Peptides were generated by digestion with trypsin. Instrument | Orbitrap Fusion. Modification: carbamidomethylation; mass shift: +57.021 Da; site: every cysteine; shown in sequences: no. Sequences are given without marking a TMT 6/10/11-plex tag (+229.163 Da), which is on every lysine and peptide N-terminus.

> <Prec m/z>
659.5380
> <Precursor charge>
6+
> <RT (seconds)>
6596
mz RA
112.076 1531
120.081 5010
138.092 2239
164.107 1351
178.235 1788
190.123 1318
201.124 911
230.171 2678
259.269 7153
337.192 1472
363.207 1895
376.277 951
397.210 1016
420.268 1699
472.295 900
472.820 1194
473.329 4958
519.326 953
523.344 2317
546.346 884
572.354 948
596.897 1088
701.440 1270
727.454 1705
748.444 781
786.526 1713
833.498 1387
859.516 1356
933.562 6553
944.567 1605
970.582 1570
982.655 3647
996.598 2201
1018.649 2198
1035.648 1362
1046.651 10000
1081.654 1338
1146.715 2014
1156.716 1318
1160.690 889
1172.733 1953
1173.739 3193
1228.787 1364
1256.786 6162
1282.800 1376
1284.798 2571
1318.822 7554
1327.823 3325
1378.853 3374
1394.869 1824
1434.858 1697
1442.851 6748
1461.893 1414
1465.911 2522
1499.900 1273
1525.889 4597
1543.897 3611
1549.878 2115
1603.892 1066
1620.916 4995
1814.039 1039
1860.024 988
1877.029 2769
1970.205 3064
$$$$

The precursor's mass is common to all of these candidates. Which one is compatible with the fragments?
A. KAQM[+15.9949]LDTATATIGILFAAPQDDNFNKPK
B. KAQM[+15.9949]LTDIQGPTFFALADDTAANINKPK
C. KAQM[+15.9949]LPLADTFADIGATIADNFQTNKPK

KAQM[+15.9949]LPLADTFADIGATIADNFQTNKPK, candidate C. How many b and y ions does each candidate match? 7 for A, 7 for B and 17 for C.

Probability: 99%
Annotation: b5 (1046.651); b9 (1442.851); b4 (933.562); b7 (1256.786); imm. F (120.081); y10 (1620.916); y2 (473.329); b10-18 (1525.889); b10 (1543.897); b9-64 (1378.853); b8 (1327.823); y6 (1173.739); b13 (1877.029); intact tag (230.171); y5(2+) (523.344); a5 (1018.649); y9 (1549.878); b3 (786.526); y8 (1434.858); a7 (1228.787); y6-17 (1156.716); y4(2+) (472.820); y10-17 (1603.892); internal PLAD (397.210); y1 (376.277); b6(2+) (572.354)